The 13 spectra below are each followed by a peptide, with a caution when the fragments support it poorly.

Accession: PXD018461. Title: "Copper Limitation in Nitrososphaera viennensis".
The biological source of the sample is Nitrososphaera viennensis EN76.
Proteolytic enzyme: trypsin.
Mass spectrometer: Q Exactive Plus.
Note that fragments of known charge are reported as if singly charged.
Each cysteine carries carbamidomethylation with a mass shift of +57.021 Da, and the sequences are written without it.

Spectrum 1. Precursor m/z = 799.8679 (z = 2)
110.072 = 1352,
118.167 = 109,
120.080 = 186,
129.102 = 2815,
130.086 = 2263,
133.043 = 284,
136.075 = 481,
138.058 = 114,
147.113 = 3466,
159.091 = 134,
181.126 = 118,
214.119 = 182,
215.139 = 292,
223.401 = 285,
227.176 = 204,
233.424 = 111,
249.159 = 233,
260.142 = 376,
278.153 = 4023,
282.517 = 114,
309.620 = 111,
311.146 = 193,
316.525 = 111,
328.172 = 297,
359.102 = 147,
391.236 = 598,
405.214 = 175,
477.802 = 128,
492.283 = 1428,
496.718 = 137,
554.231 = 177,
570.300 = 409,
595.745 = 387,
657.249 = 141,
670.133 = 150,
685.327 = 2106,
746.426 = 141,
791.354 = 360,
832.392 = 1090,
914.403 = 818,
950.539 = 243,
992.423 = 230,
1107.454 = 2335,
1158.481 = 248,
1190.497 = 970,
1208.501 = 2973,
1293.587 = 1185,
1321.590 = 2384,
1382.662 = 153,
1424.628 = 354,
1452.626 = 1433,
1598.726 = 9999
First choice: NGRIEDFCDTLMK [99%]
Mods: only the fixed ones
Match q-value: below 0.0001
Protein's organism: Nitrososphaera viennensis
Neutral mass: 1597.721 Da
Stretches of unproven order: N1-R3
Assignments: Imm-F (120.080), y1-H2O (129.102), y1-NH3 (130.086), Imm-C(cam) (133.043), y1 (147.113), int. TL (215.139), y2-H2O (260.142), y2 (278.153), b3-NH3 (311.146), b3 (328.172), y3 (391.236), y4 (492.283), b8^2+ (496.718), b9^2+ (554.231), b5 (570.300), b10-H2O^2+ (595.745), b6 (685.327), p-NH3^2+ (791.354), b7 (832.392), y7 (914.403), b8 (992.423), b9 (1107.454), y9 (1158.481), b10-H2O (1190.497), b10 (1208.501), a11 (1293.587), b11 (1321.590), a12 (1424.628), b12 (1452.626), p (1598.726)

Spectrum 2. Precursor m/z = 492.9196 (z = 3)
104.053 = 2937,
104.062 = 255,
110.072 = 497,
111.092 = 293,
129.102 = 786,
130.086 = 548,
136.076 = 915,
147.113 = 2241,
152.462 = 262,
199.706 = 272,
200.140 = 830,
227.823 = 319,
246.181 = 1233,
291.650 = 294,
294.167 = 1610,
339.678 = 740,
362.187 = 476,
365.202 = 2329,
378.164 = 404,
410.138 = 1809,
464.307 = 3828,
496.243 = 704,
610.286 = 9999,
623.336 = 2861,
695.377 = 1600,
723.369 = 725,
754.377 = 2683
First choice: RHAMNIMYDVVK [99%]
Mods: none
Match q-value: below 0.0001
Protein's organism: Nitrososphaera viennensis
Neutral mass: 1475.737 Da
Stretches of unproven order: R1-H2, Y8-V10
Assignments: Imm-M (104.053), Imm-H (110.072), y1-H2O (129.102), y1-NH3 (130.086), Imm-Y (136.076), y1 (147.113), y2 (246.181), b2 (294.167), b6^2+ (362.187), b3 (365.202), int. YDV (378.164), int. MYD (410.138), b4 (496.243), b5 (610.286), y5 (623.336), a6 (695.377), b6 (723.369), y6 (754.377)

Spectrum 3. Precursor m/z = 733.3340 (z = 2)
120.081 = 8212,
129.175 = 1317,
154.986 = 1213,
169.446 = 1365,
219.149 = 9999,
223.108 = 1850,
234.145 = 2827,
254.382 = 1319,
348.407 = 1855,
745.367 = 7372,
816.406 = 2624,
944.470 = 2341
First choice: VFDCQAPADLDSK [90%]
Mods: only the fixed ones
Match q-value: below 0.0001
Protein's organism: Nitrososphaera viennensis
Neutral mass: 1464.653 Da
Stretches of unproven order: V1-C4, P7-D11, S12-K13
Assignments: Imm-F (120.081), a2 (219.149), y2 (234.145), y7 (745.367), y8 (816.406), y9 (944.470)

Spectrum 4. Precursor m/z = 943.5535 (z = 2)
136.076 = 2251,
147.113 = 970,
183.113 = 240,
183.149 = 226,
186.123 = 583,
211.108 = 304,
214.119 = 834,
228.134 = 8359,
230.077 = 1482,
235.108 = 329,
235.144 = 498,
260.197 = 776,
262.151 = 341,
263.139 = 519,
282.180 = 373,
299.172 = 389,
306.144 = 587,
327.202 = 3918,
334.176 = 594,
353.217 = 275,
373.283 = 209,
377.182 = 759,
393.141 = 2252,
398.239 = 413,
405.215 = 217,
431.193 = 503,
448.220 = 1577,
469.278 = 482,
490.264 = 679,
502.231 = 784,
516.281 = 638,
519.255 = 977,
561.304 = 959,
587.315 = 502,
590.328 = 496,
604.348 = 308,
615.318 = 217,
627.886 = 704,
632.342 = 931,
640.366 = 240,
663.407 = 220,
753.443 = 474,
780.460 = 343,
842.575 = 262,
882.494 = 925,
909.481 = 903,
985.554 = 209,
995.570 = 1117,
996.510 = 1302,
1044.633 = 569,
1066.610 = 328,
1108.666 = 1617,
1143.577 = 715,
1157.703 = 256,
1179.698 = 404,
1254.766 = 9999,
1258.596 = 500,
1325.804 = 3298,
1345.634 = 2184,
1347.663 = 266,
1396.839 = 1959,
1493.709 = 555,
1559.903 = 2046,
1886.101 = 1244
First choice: INVYAAPLSDKVIELLK [99%]
Mods: none
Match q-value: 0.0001
Protein's organism: Nitrososphaera viennensis
Neutral mass: 1885.092 Da
Stretches of unproven order: I1-N2, S9-D10, K11-E14
Assignments: Imm-Y (136.076), y1 (147.113), int. NV-CO (186.123), b2-NH3 (211.108), int. NV (214.119), b2 (228.134), int. YA (235.108), int. VY-CO (235.144), y2 (260.197), int. VY (263.139), int. APL (282.180), int. YAA (306.144), b3 (327.202), int. VYA (334.176), int. AAPL (353.217), y3 (373.283), int. NVY (377.182), int. VYAA (405.215), int. NVYA (448.220), b4 (490.264), b5 (561.304), a6 (604.348), b6-NH3 (615.318), y11^2+ (627.886), b6 (632.342), int. PLSDKV (640.366), y12^2+ (663.407), y14^2+ (780.460), y7 (842.575), y9 (1044.633), y10 (1157.703), y11 (1254.766), y12 (1325.804), y13 (1396.839), y14 (1559.903), p (1886.101)

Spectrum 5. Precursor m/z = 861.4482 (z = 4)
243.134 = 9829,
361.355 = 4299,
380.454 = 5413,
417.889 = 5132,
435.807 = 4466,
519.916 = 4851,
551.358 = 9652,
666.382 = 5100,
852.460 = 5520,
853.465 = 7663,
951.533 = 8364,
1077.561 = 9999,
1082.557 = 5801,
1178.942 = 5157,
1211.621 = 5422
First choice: IEIDSAHGGIIKLNPIADWTSEMVWDYIKK [60%]
Neutral mass: 3441.764 Da
Assignments: b2 (243.134), y4 (551.358), y5 (666.382), y6 (852.460), y7 (951.533), y8 (1082.557), y9 (1211.621)

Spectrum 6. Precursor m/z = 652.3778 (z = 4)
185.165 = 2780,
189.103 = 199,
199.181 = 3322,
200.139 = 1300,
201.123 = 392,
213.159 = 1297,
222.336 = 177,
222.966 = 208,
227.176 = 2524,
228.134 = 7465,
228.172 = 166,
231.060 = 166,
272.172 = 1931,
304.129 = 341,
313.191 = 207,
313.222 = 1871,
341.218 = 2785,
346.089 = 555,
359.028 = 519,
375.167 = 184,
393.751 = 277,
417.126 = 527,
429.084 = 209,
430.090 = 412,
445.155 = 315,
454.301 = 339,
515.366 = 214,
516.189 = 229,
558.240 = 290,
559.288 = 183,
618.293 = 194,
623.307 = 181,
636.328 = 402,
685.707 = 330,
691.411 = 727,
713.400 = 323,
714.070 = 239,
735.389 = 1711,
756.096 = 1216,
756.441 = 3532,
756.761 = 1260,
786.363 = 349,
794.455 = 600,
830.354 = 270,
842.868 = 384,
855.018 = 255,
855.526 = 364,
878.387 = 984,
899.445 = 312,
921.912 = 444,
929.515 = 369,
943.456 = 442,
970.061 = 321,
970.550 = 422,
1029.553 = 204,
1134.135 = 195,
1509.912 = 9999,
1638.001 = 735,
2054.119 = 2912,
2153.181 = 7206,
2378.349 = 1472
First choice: GGIIIVDDDAKPIGIITERDIVRK [90%]
Mods: none
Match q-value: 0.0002
Protein's organism: Nitrososphaera viennensis
Neutral mass: 2605.482 Da
Stretches of unproven order: G1-I3, P12-E18, R19-D20, I21-K24
Assignments: int. IV-CO (185.165), int. II-CO (199.181), a3 (200.139), int. IV (213.159), int. II (227.176), b3 (228.134), int. DD (231.060), a4 (313.222), b4 (341.218), int. DDD (346.089), y6^2+ (393.751), int. DDDA (417.126), int. VDDD (445.155), b5 (454.301), y4 (515.366), y20^3+ (756.096), y15^2+ (855.018), y15^2+ M+1 (855.526), y17^2+ (970.061), y13 (1509.912), y14 (1638.001), y18 (2054.119), y19 (2153.181)

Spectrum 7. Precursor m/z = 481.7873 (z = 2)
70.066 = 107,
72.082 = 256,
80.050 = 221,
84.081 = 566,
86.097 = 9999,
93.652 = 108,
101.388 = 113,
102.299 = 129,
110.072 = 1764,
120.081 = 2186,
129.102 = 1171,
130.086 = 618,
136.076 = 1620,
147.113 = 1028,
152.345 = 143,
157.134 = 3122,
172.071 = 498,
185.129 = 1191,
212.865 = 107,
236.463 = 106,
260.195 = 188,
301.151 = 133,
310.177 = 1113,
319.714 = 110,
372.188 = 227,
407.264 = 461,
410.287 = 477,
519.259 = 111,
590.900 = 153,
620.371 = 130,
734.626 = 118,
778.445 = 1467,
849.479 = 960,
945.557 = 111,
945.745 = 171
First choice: LAGTNVFLK [99%]
Mods: none
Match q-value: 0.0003
Protein's organism: Nitrososphaera viennensis
Neutral mass: 961.560 Da
Stretches of unproven order: G3-T4, N5-V6
Assignments: Imm-V (72.082), Imm-K-NH3 (84.081), Imm-L/I (86.097), Imm-F (120.081), y1-H2O (129.102), y1-NH3 (130.086), y1 (147.113), a2 (157.134), b2 (185.129), y2 (260.195), int. GTNV (372.188), y3 (407.264), y5 (620.371), y7 (778.445), y8 (849.479)

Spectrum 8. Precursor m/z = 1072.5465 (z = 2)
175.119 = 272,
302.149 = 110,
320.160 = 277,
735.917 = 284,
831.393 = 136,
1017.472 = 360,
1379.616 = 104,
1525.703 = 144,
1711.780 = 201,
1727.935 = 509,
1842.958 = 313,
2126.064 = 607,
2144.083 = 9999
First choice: VSDDAADELRKVLEEVAER [60%]
Neutral mass: 2143.078 Da
Assignments: y1 (175.119), y12^2+ (735.917), y15 (1727.935), y16 (1842.958), p (2144.083)

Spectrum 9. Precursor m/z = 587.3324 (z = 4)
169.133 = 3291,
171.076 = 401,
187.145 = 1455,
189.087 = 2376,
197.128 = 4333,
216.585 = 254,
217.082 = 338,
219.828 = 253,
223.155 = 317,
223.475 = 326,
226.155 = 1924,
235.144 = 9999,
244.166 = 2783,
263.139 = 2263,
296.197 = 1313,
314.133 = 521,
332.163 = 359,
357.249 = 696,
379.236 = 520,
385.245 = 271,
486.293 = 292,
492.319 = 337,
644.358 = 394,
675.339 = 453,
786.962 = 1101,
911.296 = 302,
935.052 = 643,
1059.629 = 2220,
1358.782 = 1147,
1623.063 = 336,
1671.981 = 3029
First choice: YVSEPVVTIAVEPKHPKDLPK [90%]
Mods: none
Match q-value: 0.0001
Protein's organism: Nitrososphaera viennensis
Neutral mass: 2345.300 Da
Stretches of unproven order: Y1-V2, S3-V6, T8-I9, A10-E12, P13-D18, P20-K21
Assignments: int. PV-CO (169.133), int. SE-CO (189.087), int. PV (197.128), int. SE (217.082), y2-H2O (226.155), a2 (235.144), y2 (244.166), b2 (263.139), int. PVV (296.197), int. SEP (314.133), b3-H2O (332.163), y3 (357.249), int. VTIA (385.245), b6 (675.339), y14^2+ (786.962), y9 (1059.629), y12 (1358.782), y15 (1671.981)

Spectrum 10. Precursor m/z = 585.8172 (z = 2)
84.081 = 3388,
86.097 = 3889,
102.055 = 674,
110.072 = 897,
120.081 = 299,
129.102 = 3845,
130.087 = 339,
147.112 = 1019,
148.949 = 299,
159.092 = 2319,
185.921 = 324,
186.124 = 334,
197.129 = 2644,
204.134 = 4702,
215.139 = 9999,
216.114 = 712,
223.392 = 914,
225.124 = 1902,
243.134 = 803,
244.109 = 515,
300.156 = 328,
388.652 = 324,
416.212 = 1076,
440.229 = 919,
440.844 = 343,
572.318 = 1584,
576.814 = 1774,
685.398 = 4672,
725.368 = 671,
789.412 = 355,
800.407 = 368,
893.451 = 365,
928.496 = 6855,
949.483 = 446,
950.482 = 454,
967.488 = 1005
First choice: ELGWLRPDGK [99%]
Mods: none
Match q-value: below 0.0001
Protein's organism: Nitrososphaera viennensis
Neutral mass: 1169.620 Da
Stretches of unproven order: E1-L2, P7-D8
Assignments: Imm-K-NH3 (84.081), Imm-L/I (86.097), a1 (102.055), y1-H2O (129.102), y1-NH3 (130.087), y1 (147.112), Imm-W (159.092), y2-H2O (186.124), y2 (204.134), a2 (215.139), int. GW-CO (216.114), b2-H2O (225.124), b2 (243.134), int. GW (244.109), b3 (300.156), y4 (416.212), y5 (572.318), p-H2O^2+ (576.814), y6 (685.398), y8 (928.496), b8-H2O (949.483), b8-NH3 (950.482), b8 (967.488)

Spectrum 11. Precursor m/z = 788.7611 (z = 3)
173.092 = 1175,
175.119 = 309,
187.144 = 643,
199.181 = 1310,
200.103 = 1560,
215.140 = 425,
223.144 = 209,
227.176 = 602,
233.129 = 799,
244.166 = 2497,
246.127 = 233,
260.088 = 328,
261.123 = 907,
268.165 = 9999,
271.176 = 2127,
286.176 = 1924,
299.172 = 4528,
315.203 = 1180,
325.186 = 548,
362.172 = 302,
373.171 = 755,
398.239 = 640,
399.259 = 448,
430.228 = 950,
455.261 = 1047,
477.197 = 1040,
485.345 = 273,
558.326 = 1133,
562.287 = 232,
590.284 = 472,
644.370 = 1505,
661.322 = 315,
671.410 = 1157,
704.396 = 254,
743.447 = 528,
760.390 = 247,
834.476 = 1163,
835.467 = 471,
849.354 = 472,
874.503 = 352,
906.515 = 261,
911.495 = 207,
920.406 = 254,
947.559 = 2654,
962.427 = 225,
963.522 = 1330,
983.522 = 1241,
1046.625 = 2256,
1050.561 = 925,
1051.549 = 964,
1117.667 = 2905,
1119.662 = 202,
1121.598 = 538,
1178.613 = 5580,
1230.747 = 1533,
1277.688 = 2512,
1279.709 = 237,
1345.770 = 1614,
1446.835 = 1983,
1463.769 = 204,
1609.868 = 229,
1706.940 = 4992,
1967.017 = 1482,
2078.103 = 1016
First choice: ATILGSDPYTDLAVLYIKDAPK [99%]
Mods: none
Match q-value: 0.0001
Protein's organism: Nitrososphaera viennensis
Neutral mass: 2363.261 Da
Stretches of unproven order: A1-T2, G5-S6, P21-K22
Assignments: b2 (173.092), int. TI-CO (187.144), int. IL-CO (199.181), int. TI (215.140), int. IL (227.176), int. PY-CO (233.129), y2 (244.166), int. GSD (260.088), int. PY (261.123), b3-H2O (268.165), b3 (286.176), y3 (315.203), int. PYT (362.172), int. LGSD (373.171), b4 (399.259), y4 (430.228), int. DPYT (477.197), y5 (558.326), int. PYTDL (590.284), int. PYTDLA (661.322), y6 (671.410), y7 (834.476), y16^2+ (911.495), y8 (947.559), y18^2+ (983.522), y9 (1046.625), y10 (1117.667), y11 (1230.747), y12 (1345.770), y13 (1446.835), y14 (1609.868), y15 (1706.940)

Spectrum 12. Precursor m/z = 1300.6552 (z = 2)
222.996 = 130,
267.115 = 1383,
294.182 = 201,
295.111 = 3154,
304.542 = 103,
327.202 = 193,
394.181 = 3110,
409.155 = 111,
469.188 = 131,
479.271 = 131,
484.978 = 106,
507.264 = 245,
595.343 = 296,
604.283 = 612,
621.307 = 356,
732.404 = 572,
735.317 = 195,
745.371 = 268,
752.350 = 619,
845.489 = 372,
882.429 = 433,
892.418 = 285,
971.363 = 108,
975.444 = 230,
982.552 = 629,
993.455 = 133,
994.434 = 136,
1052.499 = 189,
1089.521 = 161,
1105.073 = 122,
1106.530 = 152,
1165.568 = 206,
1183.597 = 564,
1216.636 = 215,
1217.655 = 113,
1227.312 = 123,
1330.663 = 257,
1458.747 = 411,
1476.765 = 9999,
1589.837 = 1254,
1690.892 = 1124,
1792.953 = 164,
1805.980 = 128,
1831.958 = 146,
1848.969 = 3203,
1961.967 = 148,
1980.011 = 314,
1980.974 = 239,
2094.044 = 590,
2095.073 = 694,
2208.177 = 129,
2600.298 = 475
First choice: MYVINMGTTIPYSFHLHSTIFK [99%]
Mods: none
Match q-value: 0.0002
Protein's organism: Nitrososphaera viennensis
Neutral mass: 2599.296 Da
Stretches of unproven order: M1-Y2, G7-T8, P11-Y12, S13-F14, S18-I20, F21-K22
Assignments: a2 (267.115), y2 (294.182), b2 (295.111), int. VIN (327.202), b3 (394.181), a4 (479.271), b4 (507.264), y5 (595.343), b5-NH3 (604.283), b5 (621.307), y6 (732.404), b6-NH3 (735.317), int. PYSFHL (745.371), b6 (752.350), y7 (845.489), b8-H2O (892.418), y8 (982.552), b9-H2O (993.455), b9-NH3 (994.434), b10-H2O (1106.530), y10 (1216.636), y12-H2O (1458.747), y12 (1476.765), y13 (1589.837), y14 (1690.892), y16-NH3 (1831.958), y16 (1848.969), y17 (1980.011), y18 (2094.044), p (2600.298)

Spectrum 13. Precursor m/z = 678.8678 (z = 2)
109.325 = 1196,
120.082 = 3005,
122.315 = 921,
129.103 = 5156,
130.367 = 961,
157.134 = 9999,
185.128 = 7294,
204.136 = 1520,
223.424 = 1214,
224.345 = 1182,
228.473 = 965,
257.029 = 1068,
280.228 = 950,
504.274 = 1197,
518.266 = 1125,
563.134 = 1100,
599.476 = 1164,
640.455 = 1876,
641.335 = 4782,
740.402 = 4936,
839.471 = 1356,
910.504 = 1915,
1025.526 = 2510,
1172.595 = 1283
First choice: ALFDAVVHGKDGK [99%]
Mods: none
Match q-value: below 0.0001
Protein's organism: Nitrososphaera viennensis
Neutral mass: 1355.721 Da
Stretches of unproven order: A1-L2, G9-D11, G12-K13
Assignments: Imm-F (120.082), y1-H2O (129.103), a2 (157.134), b2 (185.128), y2 (204.136), y5 (504.274), b5 (518.266), y6 (641.335), y7 (740.402), y8 (839.471), y9 (910.504), y10 (1025.526), y11 (1172.595)